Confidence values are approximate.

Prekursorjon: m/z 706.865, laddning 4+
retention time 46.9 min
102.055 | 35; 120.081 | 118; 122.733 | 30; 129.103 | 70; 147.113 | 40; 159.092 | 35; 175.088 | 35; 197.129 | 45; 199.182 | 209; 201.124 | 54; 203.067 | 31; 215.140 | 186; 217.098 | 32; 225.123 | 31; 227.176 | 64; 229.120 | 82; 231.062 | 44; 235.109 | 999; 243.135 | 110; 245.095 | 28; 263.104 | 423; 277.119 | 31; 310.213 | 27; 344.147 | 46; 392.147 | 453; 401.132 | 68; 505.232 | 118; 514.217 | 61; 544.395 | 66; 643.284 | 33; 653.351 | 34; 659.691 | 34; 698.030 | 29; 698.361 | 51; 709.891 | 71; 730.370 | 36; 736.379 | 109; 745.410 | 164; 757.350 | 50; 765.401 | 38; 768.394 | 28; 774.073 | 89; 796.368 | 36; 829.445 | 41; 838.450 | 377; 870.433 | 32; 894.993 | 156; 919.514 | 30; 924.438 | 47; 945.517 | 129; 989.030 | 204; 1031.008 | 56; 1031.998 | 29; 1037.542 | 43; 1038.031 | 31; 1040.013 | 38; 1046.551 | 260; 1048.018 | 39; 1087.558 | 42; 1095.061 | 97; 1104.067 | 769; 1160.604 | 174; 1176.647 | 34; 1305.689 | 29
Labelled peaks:
  147.113 y1
  544.395 y4
  919.514 y7
  1176.647 y9
  1305.689 y10
  653.351 y10^2
  709.891 y11^2
  745.410 y12^2
  838.450 y13^2
  894.993 y14^2
  945.517 y15^2
  989.030 y16^2
  659.691 y16^3
  1046.551 y17^2
  698.030 y17^3
  1104.067 y18^2
  736.379 y18^3
  1160.604 y19^2
  774.073 y19^3
  263.104 b2
  392.147 b3
  505.232 b4
  129.103 y1-H2O
  829.445 y13-H2O^2
  1037.542 y17-H2O^2
  1038.031 y17-NH3^2
  1095.061 y18-H2O^2
  245.095 b2-H2O
  235.109 a2
  197.129 internal-TL-H2O
  199.182 internal-LI-CO
  201.124 internal-ID-CO
  203.067 internal-DS
  215.140 internal-TL
  225.123 internal-EL-H2O
  227.176 internal-LI
  229.120 internal-ID
  231.062 internal-DD
  243.135 internal-EL
  277.119 internal-FE
  344.147 internal-IDD
  102.055 imm(E)
  120.081 imm(F)
  159.092 imm(W)
  698.361 y17^3 13C
Proposed sequence: DFELIDDSTLWALEKEMEDRLKK (99%)
Mods: none; Molecular formula: C125H198N30O42S; Calculated monoisotopic mass: 2823.4001 Da; Backbone bonds with an ion: 16 of 22; From protein: A-type ATP synthase subunit E (atpE, Q6LYF0); Measured neutral mass: 2823.431 Da

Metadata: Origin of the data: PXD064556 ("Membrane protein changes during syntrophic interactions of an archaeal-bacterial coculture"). Organisms in this study: Nitratidesulfovibrio vulgaris str. Hildenborough and Methanococcus maripaludis S2. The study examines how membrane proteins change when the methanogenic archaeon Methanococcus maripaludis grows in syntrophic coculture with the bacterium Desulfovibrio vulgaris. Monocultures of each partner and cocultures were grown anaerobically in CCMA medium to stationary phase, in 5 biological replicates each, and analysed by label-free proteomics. Recorded for this sample: material: whole cells; medium: CCMA medium, anaerobic, 37 °C; time: stationary phase. Protease: trypsin. The measurements used Orbitrap Exploris 480 as the mass spectrometer and HCD for fragmentation.